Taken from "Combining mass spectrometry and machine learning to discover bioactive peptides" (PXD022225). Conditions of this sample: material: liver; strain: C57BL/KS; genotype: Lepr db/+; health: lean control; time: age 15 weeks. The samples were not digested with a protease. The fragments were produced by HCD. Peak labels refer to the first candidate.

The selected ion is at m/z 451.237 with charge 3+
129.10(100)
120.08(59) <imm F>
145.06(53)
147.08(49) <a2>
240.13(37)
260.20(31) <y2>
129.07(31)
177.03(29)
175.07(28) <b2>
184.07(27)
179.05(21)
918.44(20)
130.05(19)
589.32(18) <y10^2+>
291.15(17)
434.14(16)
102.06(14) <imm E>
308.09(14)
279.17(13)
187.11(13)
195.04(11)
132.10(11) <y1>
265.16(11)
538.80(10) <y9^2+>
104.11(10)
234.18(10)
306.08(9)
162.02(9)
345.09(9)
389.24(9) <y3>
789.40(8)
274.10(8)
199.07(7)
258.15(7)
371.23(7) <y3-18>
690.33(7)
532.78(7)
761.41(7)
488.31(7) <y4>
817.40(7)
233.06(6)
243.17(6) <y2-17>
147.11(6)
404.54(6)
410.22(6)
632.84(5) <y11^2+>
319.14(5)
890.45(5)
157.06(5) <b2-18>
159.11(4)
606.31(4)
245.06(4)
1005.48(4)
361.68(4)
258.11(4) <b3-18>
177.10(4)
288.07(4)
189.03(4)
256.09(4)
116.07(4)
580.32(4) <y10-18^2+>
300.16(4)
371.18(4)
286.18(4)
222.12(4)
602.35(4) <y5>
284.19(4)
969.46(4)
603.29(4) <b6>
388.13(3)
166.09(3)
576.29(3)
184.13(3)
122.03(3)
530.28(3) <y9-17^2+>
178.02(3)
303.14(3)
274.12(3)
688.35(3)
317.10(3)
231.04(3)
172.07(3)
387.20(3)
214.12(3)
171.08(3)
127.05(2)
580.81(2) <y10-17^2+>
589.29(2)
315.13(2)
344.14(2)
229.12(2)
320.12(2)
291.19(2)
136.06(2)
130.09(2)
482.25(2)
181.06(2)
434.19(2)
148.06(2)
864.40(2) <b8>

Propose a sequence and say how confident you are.
SSTGRNFNVEKI - confident

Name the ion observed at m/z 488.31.
Identity of m/z 488.31: y4 - the last 4 residues (VEKI), charge 1+.

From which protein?
Major urinary protein 11 (Mup11, P04938), residues 23 to 34 (shared; other genes: 13).

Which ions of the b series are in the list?
b2, b6 and b8.